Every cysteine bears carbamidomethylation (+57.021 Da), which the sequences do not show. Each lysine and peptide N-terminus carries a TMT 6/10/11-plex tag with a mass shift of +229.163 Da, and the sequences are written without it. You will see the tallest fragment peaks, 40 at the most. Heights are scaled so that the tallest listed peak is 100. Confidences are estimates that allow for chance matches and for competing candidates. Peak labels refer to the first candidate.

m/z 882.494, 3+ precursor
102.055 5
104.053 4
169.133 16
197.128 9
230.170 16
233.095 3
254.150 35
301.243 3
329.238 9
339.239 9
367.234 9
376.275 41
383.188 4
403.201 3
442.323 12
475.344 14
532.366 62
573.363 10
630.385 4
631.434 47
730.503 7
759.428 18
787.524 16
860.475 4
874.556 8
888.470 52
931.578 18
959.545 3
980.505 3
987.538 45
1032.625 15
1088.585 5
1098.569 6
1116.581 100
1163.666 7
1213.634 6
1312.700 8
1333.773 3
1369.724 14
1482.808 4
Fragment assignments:
y1 +K: 376.275
y2 +V: 475.344
y3 +G: 532.366
y4 +V: 631.434
y5 +V: 730.503
y6 +G: 787.524
y7 +S: 874.556
y8 +G: 931.578
y9 +T: 1032.625
y10 +M: 1163.666
y12 +GL: 1333.773
b1 +V: 329.238
b2 +I: 442.323
b3 +M: 573.363
b4 +G: 630.385
b5 +E: 759.428
b6 +E: 888.470
b7 +V: 987.538
b8 +E: 1116.581
b9 +P: 1213.634
b10 +V: 1312.700
b11 +G: 1369.724
b12 +L: 1482.808
b8-H2O: 1098.569
a1: 301.243
a6: 860.475
a7: 959.545
a8: 1088.585
PV-CO internal: 169.133
PV internal: 197.128
MT internal: 233.095
PVG internal: 254.150
PVGL internal: 367.234
GLMT internal: 403.201
imm(E): 102.055
imm(M): 104.053
tag ion: 230.170
First choice: VIMGEEVEPVGLMTGSGVVGVK (99%)
Modifications: only the fixed ones | Elemental formula: C111[13C]8H203N25[15N]2O35S2 | Theoretical neutral mass: 2644.4585 Da | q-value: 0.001 | From protein: Multifunctional protein CAD (CAD, P27708) | Protein positions: 1241-1262 | Organism: Homo sapiens | Precursor neutral mass: 2644.460 Da

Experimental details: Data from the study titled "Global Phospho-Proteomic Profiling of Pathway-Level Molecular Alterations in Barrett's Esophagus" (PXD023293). The sample originates from Homo sapiens. Conditions of this sample: material: esophageal biopsy; multiplexed: Barrett's esophagus, paired adjacent normal and non-Barrett's control biopsies. Digest: trypsin. The spectra were recorded on Q Exactive HF-X. The peak lists were processed by MaxQuant, which moves fragments of known charge to their 1+ m/z.